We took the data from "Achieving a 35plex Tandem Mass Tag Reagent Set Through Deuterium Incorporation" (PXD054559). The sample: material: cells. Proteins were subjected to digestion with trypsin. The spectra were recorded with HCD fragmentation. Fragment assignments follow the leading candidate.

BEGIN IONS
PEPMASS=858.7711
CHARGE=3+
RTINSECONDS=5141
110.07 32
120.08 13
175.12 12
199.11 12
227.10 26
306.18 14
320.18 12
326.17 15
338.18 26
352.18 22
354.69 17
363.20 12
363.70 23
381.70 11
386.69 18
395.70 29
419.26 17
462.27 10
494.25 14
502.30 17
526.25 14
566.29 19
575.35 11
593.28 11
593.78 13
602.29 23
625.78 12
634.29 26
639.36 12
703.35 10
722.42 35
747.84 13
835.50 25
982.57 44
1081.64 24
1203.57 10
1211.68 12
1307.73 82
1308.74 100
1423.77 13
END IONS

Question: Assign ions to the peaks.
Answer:
H immonium: 110.07
F immonium: 120.08
y1: 175.12
internal PE-28: 199.11
internal PE: 227.10
internal PEV: 326.17
b3^2: 352.18
y3: 363.20
b4-18^2: 386.69
b4^2: 395.70
b1: 419.26
y4: 462.27
b2-64: 502.30
b6^2: 526.25
b2: 566.29
y5: 575.35
b8-17^2: 625.78
b8^2: 634.29
b3-64: 639.36
b3: 703.35
y6: 722.42
y7: 835.50
y8: 982.57
y9: 1081.64
b8-64: 1203.57
y11: 1307.73
y11 M+1: 1308.74

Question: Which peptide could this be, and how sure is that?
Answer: [TMTpro]-NM[Oxidation]HSFNTDPEVFIFLVSTR
Estimated confidence: 99%

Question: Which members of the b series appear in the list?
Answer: b1, b2, b3, b4, b6 and b8.

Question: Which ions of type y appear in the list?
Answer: y1, y3, y4, y5, y6, y7, y8, y9 and y11.

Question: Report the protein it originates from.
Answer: Lymphoid-specific helicase (HELLS, Q9NRZ9), residues 657 to 675.

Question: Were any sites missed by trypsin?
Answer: There are none.